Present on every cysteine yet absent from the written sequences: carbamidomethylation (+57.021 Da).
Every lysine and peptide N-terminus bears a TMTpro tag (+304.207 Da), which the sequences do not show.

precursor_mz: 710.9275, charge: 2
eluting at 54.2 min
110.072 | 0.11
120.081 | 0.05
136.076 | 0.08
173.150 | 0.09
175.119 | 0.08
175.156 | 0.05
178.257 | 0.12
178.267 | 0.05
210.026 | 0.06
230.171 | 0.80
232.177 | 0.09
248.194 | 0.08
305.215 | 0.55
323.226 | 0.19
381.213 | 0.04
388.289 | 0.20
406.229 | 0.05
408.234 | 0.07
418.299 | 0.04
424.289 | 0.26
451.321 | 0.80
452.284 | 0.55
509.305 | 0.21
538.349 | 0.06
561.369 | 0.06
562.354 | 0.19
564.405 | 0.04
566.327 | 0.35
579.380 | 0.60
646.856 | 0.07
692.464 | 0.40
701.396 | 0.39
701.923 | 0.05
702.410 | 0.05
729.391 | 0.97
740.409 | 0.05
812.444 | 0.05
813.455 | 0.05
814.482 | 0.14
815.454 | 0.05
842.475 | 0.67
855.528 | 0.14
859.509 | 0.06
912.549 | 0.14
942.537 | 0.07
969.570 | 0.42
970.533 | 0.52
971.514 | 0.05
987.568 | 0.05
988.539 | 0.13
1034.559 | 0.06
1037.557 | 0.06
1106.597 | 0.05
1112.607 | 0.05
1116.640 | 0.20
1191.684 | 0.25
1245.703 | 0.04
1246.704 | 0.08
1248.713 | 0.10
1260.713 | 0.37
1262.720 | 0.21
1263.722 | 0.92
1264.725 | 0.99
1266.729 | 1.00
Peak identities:
m/z 120.081: Imm-F
m/z 136.076: Imm-Y
m/z 305.215: whole tag
m/z 424.289: a1
m/z 451.321: y1
m/z 452.284: b1
m/z 509.305: b2
m/z 561.369: y2-H2O
m/z 562.354: y2-NH3
m/z 566.327: b3
m/z 579.380: y2
m/z 692.464: y3
m/z 701.396: a4
m/z 701.923: precursor-H2O++
m/z 702.410: precursor-NH3++
m/z 729.391: b4
m/z 814.482: a5
m/z 842.475: b5
m/z 855.528: y4
m/z 912.549: y5
m/z 942.537: a6
m/z 969.570: y6
m/z 970.533: b6
Peptide call: FGGYIQK (almost certain, 99%)
Mods: only the fixed ones
Elemental formula: C55[13C]14H107N11[15N]4O16
Theoretical neutral mass: 1419.8371 Da
Precursor mass error: +2.3 ppm
Protein's organism: Mus musculus
Peptide ends: one end was not made by the enzyme
Stretches of unproven order: none

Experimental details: The sample under study is from Mus musculus. Sample conditions: material: heart. Enzymatic digestion was performed using trypsin. Instrument: Orbitrap Fusion Lumos; fragmentation: HCD.